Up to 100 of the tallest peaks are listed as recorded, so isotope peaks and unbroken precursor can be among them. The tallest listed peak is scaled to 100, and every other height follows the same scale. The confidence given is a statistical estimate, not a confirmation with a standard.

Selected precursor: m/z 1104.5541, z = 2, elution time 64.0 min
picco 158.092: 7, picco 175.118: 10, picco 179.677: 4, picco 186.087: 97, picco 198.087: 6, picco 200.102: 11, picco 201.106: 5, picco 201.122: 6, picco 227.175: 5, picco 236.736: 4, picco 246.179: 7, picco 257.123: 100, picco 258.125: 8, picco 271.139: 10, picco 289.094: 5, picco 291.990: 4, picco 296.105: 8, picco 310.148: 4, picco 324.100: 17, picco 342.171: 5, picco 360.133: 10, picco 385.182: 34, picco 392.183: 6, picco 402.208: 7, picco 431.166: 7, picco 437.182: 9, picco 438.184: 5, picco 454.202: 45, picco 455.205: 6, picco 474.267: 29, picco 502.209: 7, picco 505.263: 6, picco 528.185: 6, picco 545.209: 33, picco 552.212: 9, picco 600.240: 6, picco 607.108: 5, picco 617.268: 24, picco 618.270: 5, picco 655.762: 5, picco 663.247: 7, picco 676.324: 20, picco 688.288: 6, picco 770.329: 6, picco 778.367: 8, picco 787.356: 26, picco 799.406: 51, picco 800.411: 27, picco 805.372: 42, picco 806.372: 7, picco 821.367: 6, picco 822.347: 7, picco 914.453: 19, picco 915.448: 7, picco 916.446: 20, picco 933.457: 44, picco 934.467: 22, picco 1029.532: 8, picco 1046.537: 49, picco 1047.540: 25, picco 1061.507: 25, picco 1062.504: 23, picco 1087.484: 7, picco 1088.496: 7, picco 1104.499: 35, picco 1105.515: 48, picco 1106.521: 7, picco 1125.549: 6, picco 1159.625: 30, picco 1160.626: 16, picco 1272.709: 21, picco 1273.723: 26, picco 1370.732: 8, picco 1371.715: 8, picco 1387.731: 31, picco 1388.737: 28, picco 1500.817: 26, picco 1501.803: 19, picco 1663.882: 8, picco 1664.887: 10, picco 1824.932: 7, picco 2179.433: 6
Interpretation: [Carbamyl]-AAAQC[Carbamidomethyl]YIDLIIKESDNNVK 99%
Molecular formula: C94H154N26O33S
Calculated mass: 2207.0892 Da
Error: +2.0 ppm
Intensity explained: 64%
Bonds covered: 14 of 18
Protein: Coatomer subunit beta (COPB1, P53618)
Position in protein: 280-298
Labelled peaks:
257.123 → b_3
186.087 → b_2
1046.537 → y_9
933.457 → y_8
805.372 → y_7
385.182 → b_4
545.209 → b_5
1387.731 → y_12
1159.625 → y_10
474.267 → y_4
1388.737 → y_12 iso1
1500.817 → y_13
787.356 → y_7-18
1273.723 → y_11 iso1
1047.540 → y_9 iso1
934.467 → y_8 iso1
1272.709 → y_11
676.324 → y_6
916.446 → y_8-17
324.100 → int C[Carbamidomethyl]Y
1160.626 → y_10 iso1
200.102 → int AQ
271.139 → int AAQ
1664.887 → y_14 iso1
360.133 → int AQC[Carbamidomethyl]
437.182 → int C[Carbamidomethyl]YI
552.212 → int C[Carbamidomethyl]YID
1663.882 → y_14
258.125 → b_3 iso1
296.105 → int C[Carbamidomethyl]Y-28
806.372 → y_7 iso1
431.166 → int AAQC[Carbamidomethyl]
246.179 → y_2
158.092 → a_2
528.185 → b_5-17
392.183 → int YID
505.263 → int YIDL
821.367 → b_7
289.094 → int QC[Carbamidomethyl]
438.184 → int C[Carbamidomethyl]YI iso1
227.175 → int LI

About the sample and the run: The sample comes from Homo sapiens. Experimental condition: material: lung tissue; clinical group: lung squamous cell carcinoma tumor; method: label-free LC-MS/MS, Q Exactive, basic reversed-phase fractionation; fraction: bRPLC fraction 02. The digesting enzyme was trypsin. Acquired with HCD fragmentation.